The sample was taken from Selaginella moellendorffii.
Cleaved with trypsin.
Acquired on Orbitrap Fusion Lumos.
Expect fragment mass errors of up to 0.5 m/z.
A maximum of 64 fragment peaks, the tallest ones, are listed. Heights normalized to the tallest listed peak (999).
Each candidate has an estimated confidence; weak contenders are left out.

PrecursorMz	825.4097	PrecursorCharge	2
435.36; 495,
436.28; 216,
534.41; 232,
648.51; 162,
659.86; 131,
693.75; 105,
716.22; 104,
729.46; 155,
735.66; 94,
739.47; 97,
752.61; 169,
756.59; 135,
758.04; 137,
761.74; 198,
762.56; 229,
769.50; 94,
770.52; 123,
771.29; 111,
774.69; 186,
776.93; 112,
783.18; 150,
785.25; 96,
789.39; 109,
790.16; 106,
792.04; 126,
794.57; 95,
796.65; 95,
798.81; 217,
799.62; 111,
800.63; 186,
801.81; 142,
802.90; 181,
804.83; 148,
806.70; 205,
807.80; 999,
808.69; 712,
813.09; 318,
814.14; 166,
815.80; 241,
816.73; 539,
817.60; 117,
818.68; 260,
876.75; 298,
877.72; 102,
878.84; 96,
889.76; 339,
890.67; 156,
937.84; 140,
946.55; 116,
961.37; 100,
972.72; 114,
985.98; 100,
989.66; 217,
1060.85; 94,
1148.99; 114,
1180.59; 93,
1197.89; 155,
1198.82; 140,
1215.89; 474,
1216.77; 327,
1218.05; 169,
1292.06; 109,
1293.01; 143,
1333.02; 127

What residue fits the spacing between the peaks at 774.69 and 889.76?
gap=115.07; residue=aspartate (D); residue mass=115.03

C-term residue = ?
R, that is, arginine.

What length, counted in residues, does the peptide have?
Its length is 15 residues.

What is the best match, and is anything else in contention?
ASTDQSALDLNVPYR
Probability: 99%
Other contenders: none in contention

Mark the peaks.
435.36 is y3, 534.41 is y4, 648.51 is y5, 761.74 is y6, 876.75 is y7, 989.66 is y8, 1060.85 is y9, 774.69 is b8, 889.76 is b9, 1215.89 is b12, 756.59 is b8-H2O, 1197.89 is b12-H2O, 816.73 is parent-H2O 2+, 877.72 is y7 iso1, 890.67 is b9 iso1, 1216.77 is b12 iso1

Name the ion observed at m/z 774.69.
The peak at m/z 774.69 is assigned to b8, which represents the first 8 residues (ASTDQSAL), charge 1+.

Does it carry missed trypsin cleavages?
No site was missed.